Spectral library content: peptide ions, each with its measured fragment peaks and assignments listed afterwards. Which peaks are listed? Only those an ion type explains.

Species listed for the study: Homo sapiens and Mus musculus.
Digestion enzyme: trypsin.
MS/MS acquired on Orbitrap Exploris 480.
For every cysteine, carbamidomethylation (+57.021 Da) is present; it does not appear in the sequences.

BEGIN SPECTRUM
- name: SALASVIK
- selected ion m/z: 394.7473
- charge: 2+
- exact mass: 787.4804
   mass/charge              I     assignment
      701.4549              5             y7
      630.4179             28             y6
      612.4090              1         y6-H2O
      517.3338             35             y5
      499.3244              3         y5-H2O
      446.2967             17             y4
      371.2284             12       int LASV
      359.2651              5             y3
      325.1866              2         b4-H2O
      315.7124              1           y6++
      300.1920              2        int SVI
      272.1599             15             b3
      260.1963             28             y2
      258.1441             11        int ASV
      254.1493             13         b3-H2O
      242.1857              3         y2-H2O
      240.1336             17    int ASV-H2O
      187.1072              8         int SV
      185.1281             14         int AL
      159.0760             37             b2
      157.1331             15      int AL-CO
      147.1124             22             y1
      131.0811            100             a2
      130.0859             10         y1-NH3
      129.1019             13         y1-H2O
END SPECTRUM
Match probability: 0.99

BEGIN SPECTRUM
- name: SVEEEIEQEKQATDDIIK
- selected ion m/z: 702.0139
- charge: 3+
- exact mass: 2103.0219
   mass/charge              I     assignment
     1417.7235              4            y12
     1271.6420              3        y11-NH3
     1160.6198              4            y10
     1031.5752              5             y9
      959.4654             10          y16++
      950.9625              5      y16-NH3++
      950.4594              3      y16-H2O++
      903.4761              7             y8
      894.9460              5          y15++
      886.4479              5         y8-NH3
      885.4702              3         y8-H2O
      830.9253              4      y14++ 13C
      830.4224              3          y14++
      775.4183              8             y7
      765.9060              6          y13++
      709.3629              5          y12++
      704.3837              4             y6
      700.3571              3      y12-H2O++
      636.3322              3      y11-NH3++
      488.3089              4             y4
      388.1348              8        int EEE
      373.2814              3             y3
      370.1244              6    int EEE-H2O
      316.1497              3             b3
      260.1966             11             y2
      259.0922             10         int EE
      258.1083              5         int EQ
      241.0816              9     int EE-H2O
      231.0974              4      int EE-CO
      229.1180              6         int VE
      227.1750              7         int II
      201.1232              5      int VE-CO
      199.1803              8      int II-CO
      187.1075             26             b2
      159.1126            100             a2
      147.1126             18             y1
      130.0861              8         y1-NH3
      129.1021             13         y1-H2O
END SPECTRUM
Match probability: 0.99